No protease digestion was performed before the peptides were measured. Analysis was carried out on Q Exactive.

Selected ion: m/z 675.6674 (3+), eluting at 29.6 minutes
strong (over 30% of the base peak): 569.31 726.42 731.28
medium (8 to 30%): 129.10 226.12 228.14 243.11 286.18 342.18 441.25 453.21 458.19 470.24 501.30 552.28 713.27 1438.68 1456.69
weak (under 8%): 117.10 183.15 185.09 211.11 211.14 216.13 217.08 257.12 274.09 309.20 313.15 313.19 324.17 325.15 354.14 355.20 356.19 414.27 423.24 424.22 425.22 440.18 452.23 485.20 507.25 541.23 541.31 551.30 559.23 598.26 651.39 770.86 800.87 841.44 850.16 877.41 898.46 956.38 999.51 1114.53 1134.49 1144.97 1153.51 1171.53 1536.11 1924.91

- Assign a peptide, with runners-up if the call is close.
  VQQNVPSGTDTGDPQSKPLG
P(correct): 99%

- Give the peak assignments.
  183.15 is int(PL-CO), 185.09 is int(PS), 211.11 is b2-NH3, 211.14 is int(PL), 216.13 is int(SK), 217.08 is int(TD), 226.12 is int(PQ), 228.14 is b2, 243.11 is int(QN), 257.12 is int(QQ), 286.18 is y3, 313.15 is int(PQS), 313.19 is int(SKP), 342.18 is int(QNV), 355.20 is y7-NH3++, 356.19 is b3, 414.27 is y4, 441.25 is int(PQSK), 452.23 is b4-H2O, 453.21 is b4-NH3, 458.19 is int(PSGTD), 470.24 is b4, 501.30 is y5, 541.31 is a5, 551.30 is b5-H2O, 552.28 is b5-NH3, 559.23 is int(PSGTDT), 569.31 is b5, 726.42 is y7, 841.44 is y8, 898.46 is y9, 999.51 is y10, 1114.53 is y11, 1438.68 is y15-H2O, 1456.69 is y15

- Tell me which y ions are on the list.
  y3, y4, y5, y7, y8, y9, y10, y11 and y15.

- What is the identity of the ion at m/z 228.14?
  The ion b2 gives the peak at m/z 228.14; it corresponds to the first 2 residues (VQ), charge 1+.

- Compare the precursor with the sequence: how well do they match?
  The mass error is -0.3 ppm, as the calculated m/z is 675.6676.

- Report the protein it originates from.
  Apolipoprotein L1 (APOL1, O14791), residues 34 to 53.